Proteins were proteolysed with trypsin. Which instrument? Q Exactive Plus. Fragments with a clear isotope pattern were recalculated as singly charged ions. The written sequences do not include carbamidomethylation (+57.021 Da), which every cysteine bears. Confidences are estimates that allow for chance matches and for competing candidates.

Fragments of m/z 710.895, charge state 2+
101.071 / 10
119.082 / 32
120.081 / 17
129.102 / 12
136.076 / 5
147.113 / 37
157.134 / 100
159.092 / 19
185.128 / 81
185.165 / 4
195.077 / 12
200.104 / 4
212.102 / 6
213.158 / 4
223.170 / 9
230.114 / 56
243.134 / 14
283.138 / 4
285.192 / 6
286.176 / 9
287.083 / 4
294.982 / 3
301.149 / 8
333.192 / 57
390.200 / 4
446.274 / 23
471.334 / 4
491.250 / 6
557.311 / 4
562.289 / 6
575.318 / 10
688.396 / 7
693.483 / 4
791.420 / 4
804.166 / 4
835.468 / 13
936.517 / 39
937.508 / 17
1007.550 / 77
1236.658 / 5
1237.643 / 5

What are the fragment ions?
147.113 y1 +K
333.192 y2 +W
446.274 y3 +L
575.318 y4 +E
688.396 y5 +I
835.468 y6 +F
936.517 y7 +T
1007.550 y8 +A
1236.658 y10 +TQ
185.128 b2 +AL
286.176 b3 +T
129.102 y1-18
557.311 y4-18
157.134 a2
200.104 internal QA
212.102 internal TQ-18
230.114 internal TQ
243.134 internal IE
283.138 internal TQA-18
301.149 internal TQA
390.200 internal FIE
491.250 internal TFIE
101.071 immonium Q
120.081 immonium F
159.092 immonium W

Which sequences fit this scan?
ALTQATFIELWK (0.99)

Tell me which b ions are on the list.
b2 and b3.

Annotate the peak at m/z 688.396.
The signal at m/z 688.396 is annotated y5: the last 5 residues (IELWK), charge 1+.

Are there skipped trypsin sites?
None were missed.